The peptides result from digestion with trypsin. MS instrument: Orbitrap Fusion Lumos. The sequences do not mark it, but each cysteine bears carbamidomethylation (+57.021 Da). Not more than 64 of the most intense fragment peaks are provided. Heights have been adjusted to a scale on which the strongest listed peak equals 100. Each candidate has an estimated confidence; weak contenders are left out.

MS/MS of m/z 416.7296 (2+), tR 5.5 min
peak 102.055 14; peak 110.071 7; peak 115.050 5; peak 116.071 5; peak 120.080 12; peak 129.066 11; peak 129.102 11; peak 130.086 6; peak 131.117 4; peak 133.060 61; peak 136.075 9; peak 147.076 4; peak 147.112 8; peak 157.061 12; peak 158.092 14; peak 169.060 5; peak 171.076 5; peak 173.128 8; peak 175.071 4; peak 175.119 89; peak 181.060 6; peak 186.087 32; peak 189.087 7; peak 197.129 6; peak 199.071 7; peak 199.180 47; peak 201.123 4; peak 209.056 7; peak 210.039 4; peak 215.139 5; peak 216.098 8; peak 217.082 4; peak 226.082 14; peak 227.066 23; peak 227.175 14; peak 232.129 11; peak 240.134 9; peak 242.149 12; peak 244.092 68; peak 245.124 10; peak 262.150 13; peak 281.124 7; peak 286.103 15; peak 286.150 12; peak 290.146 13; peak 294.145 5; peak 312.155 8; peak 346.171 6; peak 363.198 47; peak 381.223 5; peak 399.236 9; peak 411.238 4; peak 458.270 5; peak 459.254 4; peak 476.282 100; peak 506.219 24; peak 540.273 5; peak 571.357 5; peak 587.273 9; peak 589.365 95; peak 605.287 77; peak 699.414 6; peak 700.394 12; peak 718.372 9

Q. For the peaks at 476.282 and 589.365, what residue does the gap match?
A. They sit 113.083 apart, and that matches leucine or isoleucine (L/I) (residue mass 113.084).

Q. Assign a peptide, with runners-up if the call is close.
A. DQILTSR (prob. 0.99)

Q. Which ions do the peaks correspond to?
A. 175.119 y1 +R | 262.150 y2 +S | 363.198 y3 +T | 476.282 y4 +L | 589.365 y5 +I | 244.092 b2 +DQ | 158.092 y1-NH3 | 245.124 y2-NH3 | 346.171 y3-NH3 | 458.270 y4-H2O | 459.254 y4-NH3 | 571.357 y5-H2O | 699.414 y6-H2O | 700.394 y6-NH3 | 226.082 b2-H2O | 227.066 b2-NH3 | 216.098 a2 | 171.076 internal TS-H2O | 189.087 internal TS | 197.129 internal LT-H2O | 199.180 internal IL-CO | 215.139 internal LT | 227.175 internal IL | 242.149 internal QI

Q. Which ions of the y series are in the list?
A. y1, y2, y3, y4 and y5.